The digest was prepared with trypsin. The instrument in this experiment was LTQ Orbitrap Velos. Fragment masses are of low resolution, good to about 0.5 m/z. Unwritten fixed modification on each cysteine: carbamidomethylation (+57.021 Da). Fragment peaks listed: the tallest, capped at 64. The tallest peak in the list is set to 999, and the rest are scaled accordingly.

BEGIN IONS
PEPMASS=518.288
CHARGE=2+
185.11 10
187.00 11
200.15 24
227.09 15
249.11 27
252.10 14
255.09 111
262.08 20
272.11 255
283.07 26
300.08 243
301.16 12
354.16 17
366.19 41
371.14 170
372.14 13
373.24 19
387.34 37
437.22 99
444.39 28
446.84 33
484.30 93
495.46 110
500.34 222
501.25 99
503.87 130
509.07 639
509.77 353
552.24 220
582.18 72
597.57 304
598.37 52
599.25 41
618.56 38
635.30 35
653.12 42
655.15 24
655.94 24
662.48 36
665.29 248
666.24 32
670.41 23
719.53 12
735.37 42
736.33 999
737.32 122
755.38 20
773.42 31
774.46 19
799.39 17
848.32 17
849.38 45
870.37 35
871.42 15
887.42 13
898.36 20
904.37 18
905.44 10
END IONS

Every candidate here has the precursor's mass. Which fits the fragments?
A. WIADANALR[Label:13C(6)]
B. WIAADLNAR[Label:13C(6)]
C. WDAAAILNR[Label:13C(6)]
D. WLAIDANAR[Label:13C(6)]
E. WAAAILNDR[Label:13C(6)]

D = WLAIDANAR[Label:13C(6)]. b and y ions with a match: 5 for A, 8 for B, 3 for C, 12 for D and 3 for E.

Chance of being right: 99%
Peak labels: y7 = 736.33 | p-H2O(2+) = 509.07 | a2 = 272.11 | y6 = 665.29 | b2 = 300.08 | y5 = 552.24 | b3 = 371.14 | y7+i = 737.32 | y4 = 437.22 | b4 = 484.30 | y8 = 849.38 | y3 = 366.19 | b5 = 599.25 | y6+i = 666.24 | b2-NH3 = 283.07 | b6 = 670.41 | y2 = 252.10 | b3+i = 372.14